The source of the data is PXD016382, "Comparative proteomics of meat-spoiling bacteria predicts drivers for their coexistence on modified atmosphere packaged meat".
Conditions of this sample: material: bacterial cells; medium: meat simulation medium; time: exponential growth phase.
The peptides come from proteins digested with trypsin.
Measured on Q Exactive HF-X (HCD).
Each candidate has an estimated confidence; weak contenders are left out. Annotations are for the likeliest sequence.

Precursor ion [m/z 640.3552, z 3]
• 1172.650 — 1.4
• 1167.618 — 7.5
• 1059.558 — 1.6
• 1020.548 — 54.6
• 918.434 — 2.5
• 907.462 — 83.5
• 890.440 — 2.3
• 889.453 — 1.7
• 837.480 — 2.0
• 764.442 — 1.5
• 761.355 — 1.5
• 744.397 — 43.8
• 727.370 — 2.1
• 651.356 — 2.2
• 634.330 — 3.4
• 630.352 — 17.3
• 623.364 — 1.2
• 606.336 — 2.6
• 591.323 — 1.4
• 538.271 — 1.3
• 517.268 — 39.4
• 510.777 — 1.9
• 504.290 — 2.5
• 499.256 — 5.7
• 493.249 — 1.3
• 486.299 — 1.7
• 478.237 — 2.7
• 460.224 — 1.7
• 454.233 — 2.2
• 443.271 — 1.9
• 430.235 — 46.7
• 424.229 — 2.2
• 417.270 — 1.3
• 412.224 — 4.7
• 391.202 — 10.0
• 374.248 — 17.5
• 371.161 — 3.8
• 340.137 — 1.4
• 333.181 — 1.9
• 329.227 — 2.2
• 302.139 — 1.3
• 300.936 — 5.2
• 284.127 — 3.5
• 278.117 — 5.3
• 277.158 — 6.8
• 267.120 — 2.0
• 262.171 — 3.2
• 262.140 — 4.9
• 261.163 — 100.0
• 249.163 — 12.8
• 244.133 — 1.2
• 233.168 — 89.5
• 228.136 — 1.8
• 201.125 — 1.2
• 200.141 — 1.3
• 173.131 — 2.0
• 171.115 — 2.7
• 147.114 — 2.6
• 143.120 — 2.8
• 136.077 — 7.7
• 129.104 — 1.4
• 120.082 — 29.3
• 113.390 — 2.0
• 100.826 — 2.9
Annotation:
y1 147.114
y4 486.299
y9 1059.558
y10 1172.650
b2 171.115
y1-H2O 129.104
a2 143.120
immonium Y 136.077
Interpretation: VASLGGYVIATTHYPELK
Confidence: fairly confident
PTMs: none; Molecular formula: C89H139N21O26; Calculated mass: 1918.0200 Da; Explained intensity: 3%; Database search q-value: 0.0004; Neutral mass: 1918.044 Da; Order taken from the database: V1-A2, S3-V8, A10-Y14, P15-L17
Probable co-eluting peptide: LFIYNISPADK, charge 2, m/z 640.86; its peaks: b2 261.163, y3 333.181, b3 374.248, y4 430.235, y5 517.268, y6 630.352, b5 651.356, y7 744.397, b6 764.442, y8 907.462, y9 1020.548, y10 1167.618